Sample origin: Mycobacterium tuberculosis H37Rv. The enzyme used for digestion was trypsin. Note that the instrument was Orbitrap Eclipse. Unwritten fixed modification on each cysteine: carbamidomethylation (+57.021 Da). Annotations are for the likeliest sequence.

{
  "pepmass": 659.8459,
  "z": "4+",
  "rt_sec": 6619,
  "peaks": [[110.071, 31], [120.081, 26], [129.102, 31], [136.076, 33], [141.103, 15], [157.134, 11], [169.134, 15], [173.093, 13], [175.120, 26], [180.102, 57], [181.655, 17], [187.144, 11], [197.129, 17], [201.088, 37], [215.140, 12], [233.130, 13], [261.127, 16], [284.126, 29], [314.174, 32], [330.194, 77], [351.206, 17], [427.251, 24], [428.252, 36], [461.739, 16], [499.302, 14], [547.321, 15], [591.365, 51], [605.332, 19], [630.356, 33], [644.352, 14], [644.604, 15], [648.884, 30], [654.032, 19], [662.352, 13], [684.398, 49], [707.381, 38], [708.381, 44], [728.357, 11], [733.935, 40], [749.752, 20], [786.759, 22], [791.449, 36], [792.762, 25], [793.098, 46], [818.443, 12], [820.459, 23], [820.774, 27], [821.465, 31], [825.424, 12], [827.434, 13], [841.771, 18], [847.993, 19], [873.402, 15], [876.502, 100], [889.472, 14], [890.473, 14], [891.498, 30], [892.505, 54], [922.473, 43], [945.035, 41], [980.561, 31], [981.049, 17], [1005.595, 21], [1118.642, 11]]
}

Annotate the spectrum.
y(1) +R at 175.120 | y(9)^2 at 499.302 | y(11)^2 +AL at 591.365 | y(12)^2 +D at 648.884 | y(13)^2 +A at 684.398 | y(14)^2 +V at 733.935 | y(15)^2 +D at 791.449 | y(16)^2 +L at 847.993 | y(17)^2 +G at 876.502 | y(18)^2 +H at 945.035 | y(18)^3 at 630.356 | y(19)^3 +A at 654.032 | y(21)^3 +TW at 749.752 | y(22)^3 +E at 792.762 | y(23)^3 +M(ox) at 841.771 | b(2) +LM(ox) at 261.127 | y(9)-NH3 at 980.561 | b(2)-CH4SO at 197.129 | a(2) at 233.130 | immonium H at 110.071 | y(22)^3 M+1 at 793.098

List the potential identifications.
LM(ox)ETWAHGLDVADALGVIRPATQR - 0.99
Looks chimeric with: AELLALGAEVFGK, 2+, precursor 659.38. Ions: b(2) at 201.088 | b(3) at 314.174 | y(3) at 351.206 | y(7) at 707.381 | y(8) at 820.459 | y(9) at 891.498